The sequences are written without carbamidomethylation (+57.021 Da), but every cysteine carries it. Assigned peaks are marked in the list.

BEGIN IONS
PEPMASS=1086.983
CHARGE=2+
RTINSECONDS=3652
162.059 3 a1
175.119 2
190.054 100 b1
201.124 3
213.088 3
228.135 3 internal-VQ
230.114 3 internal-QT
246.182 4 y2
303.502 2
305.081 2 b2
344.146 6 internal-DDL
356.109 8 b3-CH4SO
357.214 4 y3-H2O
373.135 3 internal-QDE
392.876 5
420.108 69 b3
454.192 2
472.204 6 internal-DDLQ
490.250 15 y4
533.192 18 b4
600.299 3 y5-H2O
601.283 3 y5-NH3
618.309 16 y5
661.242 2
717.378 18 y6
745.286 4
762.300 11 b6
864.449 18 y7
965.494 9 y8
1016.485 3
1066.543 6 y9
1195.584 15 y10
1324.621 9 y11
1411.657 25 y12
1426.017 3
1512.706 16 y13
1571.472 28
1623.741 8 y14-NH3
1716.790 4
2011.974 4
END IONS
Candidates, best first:
1. [+42.0106]-M[+15.9949]DDLQTSEETTFVQDEVK | firm, 99%
PTMs: acetylation on the N-terminus and oxidation on M1
Share of listed intensity explained: 86%
Cleavages seen: 15 of 17
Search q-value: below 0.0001
Source protein: T-complex-associated-testis-expressed 1-related (G4VSR3)
Precursor neutral mass: 2171.951 Da
Residues the ladder does not order: D15-E16, V17-K18

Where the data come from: Derived from Schistosoma mansoni. The study maps the proteins of the esophagus and gut of adult Schistosoma mansoni to find vaccine candidates targeted by protective immunity. Dissected esophageal fragments and male heads were compared by shotgun proteomics with the posterior third of the male body, used as a reference proteome for relative quantification. Sample conditions: material: esophageal fragment; time: adult, 45 days after mouse infection. The peptides result from digestion with trypsin.